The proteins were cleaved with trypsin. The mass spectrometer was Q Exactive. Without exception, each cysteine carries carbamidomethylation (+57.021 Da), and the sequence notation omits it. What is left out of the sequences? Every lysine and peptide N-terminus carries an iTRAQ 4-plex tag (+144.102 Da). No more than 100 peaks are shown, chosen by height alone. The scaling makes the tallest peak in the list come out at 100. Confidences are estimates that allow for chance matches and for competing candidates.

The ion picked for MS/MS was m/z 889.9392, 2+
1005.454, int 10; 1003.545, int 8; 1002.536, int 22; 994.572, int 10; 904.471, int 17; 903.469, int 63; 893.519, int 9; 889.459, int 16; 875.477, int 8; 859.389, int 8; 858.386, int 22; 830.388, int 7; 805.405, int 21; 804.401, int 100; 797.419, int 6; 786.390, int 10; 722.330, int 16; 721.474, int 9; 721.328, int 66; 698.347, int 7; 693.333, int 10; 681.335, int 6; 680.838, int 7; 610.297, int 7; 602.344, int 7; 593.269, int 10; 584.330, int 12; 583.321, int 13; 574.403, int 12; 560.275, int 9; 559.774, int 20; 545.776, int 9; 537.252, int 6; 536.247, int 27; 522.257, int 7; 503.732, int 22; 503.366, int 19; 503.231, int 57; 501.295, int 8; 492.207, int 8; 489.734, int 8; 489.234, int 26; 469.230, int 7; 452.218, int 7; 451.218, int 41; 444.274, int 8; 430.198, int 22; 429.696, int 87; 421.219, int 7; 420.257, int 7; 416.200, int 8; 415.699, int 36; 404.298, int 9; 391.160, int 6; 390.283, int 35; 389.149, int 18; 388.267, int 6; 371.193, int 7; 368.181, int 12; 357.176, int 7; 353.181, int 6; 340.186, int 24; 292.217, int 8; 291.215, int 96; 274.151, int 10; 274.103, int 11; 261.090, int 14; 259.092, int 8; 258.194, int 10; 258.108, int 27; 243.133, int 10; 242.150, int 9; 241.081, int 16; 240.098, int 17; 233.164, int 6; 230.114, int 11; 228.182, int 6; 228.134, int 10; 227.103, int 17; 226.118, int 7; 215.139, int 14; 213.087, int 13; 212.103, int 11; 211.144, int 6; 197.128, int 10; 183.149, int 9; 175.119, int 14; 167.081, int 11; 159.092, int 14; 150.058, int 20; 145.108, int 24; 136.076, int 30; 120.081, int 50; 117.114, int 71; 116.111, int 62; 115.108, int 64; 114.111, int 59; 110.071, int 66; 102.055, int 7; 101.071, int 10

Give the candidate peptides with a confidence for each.
#1 LWGTSDVVQEIQEM (0.99)

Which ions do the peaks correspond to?
804.401 b6, 117.114 reporter, 115.108 reporter, 903.469 b7, 116.111 reporter, 114.111 reporter, 145.108 cleaved tag, 1002.536 b8, 805.405 b6 isotope, 150.058 y1, 389.149 y3-H2O, 904.471 b7 isotope, 159.092 imm. W, 261.090 y2-H2O, 258.194 b1, 101.071 imm. Q, 786.390 b6-H2O, 1003.545 b8 isotope, 501.295 b3, 444.274 b2, 875.477 a7, 602.344 b4, 102.055 imm. E, 371.193 QEI internal, 357.176 VQE internal, 353.181 QEI-H2O internal

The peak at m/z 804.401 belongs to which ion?
m/z 804.401 = b6; the first 6 residues (LWGTSD), charge 1+.

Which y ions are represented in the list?
y1.

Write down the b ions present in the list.
b1, b2, b3, b4, b6, b7 and b8.

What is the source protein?
Solute carrier family 2, facilitated glucose transporter member 3 (Slc2a3, P32037), residues 229 to 242.